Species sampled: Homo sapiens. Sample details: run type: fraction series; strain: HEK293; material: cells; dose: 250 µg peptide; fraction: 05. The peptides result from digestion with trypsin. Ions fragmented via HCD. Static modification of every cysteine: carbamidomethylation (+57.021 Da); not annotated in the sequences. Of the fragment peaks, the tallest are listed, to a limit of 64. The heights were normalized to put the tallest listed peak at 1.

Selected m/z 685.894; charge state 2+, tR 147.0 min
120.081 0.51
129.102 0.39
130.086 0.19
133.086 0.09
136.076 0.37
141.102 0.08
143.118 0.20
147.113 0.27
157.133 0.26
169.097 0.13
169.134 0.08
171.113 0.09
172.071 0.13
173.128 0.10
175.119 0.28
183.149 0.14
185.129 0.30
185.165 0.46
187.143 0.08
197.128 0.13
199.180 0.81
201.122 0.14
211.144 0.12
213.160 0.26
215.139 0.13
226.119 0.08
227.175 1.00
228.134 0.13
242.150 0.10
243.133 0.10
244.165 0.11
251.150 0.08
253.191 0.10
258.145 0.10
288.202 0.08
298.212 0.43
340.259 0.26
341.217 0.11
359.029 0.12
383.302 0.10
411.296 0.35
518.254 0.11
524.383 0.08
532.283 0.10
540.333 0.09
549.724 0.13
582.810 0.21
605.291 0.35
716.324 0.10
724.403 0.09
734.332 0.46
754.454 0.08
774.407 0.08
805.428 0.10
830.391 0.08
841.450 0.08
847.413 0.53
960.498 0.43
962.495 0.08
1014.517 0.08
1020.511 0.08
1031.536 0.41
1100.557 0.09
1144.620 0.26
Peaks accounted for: y1 147.113 | y4 518.254 | y5 605.291 | y6 734.332 | y7 847.413 | y8 960.498 | y9 1031.536 | y10 1144.620 | b2 227.175 | b3 340.259 | b4 411.296 | b5 524.383 | y1-H2O 129.102 | y1-NH3 130.086 | y2-H2O 258.145 | y6-H2O 716.324 | y7-NH3 830.391 | y9-NH3 1014.517 | a2 199.180 | a4 383.302 | int IA-CO 157.133 | int IA 185.129 | int LE-CO 215.139 | int LE 243.133 | int LIA 298.212
Possible sequences:
1) LLIALLESNQQ(+0.98)K, probability 0.55
2) LLIALLESNQ(+0.98)QK, probability 0.25
3) LLIALLESN(+0.98)QQK, probability 0.20
Positional isomers that this scan does not fully resolve.
Taxon: Homo sapiens | Measured neutral mass: 1369.773 Da